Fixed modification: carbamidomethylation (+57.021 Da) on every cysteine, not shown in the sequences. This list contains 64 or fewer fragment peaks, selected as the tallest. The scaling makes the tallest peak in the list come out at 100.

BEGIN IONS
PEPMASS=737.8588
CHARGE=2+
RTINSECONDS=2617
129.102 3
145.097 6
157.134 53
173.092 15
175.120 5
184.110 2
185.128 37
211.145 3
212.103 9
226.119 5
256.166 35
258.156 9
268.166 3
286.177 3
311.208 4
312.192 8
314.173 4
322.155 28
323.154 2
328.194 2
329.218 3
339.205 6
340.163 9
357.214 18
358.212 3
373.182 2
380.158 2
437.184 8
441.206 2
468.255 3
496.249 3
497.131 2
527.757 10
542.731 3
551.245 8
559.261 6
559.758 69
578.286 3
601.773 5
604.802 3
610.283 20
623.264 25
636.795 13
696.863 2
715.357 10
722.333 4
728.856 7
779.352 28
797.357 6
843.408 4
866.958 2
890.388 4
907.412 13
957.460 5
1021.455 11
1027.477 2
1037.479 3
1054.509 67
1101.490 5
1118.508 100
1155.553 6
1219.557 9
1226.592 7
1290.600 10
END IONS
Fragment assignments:
* 175.120 = y1 +R
* 322.155 = y2 +M[Oxidation]
* 437.184 = y3 +D
* 623.264 = y4 +W
* 722.333 = y5 +V
* 779.352 = y6 +G
* 907.412 = y7 +Q
* 1021.455 = y8 +N
* 1118.508 = y9 +P
* 559.758 = y9^2
* 1219.557 = y10 +T
* 610.283 = y10^2
* 1290.600 = y11 +A
* 185.128 = b2 +AI
* 256.166 = b3 +A
* 357.214 = b4 +T
* 258.156 = y2-CH4SO
* 373.182 = y3-CH4SO
* 559.261 = y4-CH4SO
* 715.357 = y6-CH4SO
* 843.408 = y7-CH4SO
* 890.388 = y7-NH3
* 957.460 = y8-CH4SO
* 1054.509 = y9-CH4SO
* 1101.490 = y9-NH3
* 527.757 = y9-CH4SO^2
* 551.245 = y9-NH3^2
* 1155.553 = y10-CH4SO
* 578.286 = y10-CH4SO^2
* 601.773 = y10-NH3^2
* 1226.592 = y11-CH4SO
* 636.795 = y11-H2O^2
* 339.205 = b4-H2O
* 157.134 = a2
* 329.218 = a4
* 728.856 = parent-H2O^2
* 145.097 = int(AT-CO)
* 173.092 = int(AT)
* 184.110 = int(PN-CO)
* 212.103 = int(PN)
* 268.166 = int(IAT-H2O)
* 286.177 = int(IAT)
* 340.163 = int(PNQ)
* 496.249 = int(PNQGV)
Ranking:
  AIATPNQGVWDM[Oxidation]R, probability 99%
Molecular formula: C63H99N19O20S
Theoretical neutral mass: 1473.7034 Da
Precursor error: -0.3 ppm
Intensity explained: 91%
Cleavages seen: 11 of 12
Source protein: Protein argonaute-1 (AGO1, Q9UL18)
Species: Homo sapiens
Neutral mass: 1473.703 Da

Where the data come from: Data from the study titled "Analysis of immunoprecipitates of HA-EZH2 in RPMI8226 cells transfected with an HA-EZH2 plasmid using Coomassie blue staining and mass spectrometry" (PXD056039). The specimen is from Homo sapiens. Sample conditions: strain: RPMI8226; material: myeloma cell line immunoprecipitate; genotype: transfected with HA-EZH2 plasmid; treatment: anti-HA immunoprecipitation (bait HA-EZH2); extract: anti-HA immunoprecipitate, SDS-PAGE gel band, trypsin digest. Proteolytic enzyme: trypsin. Fragmentation: HCD; instrument: LTQ Orbitrap.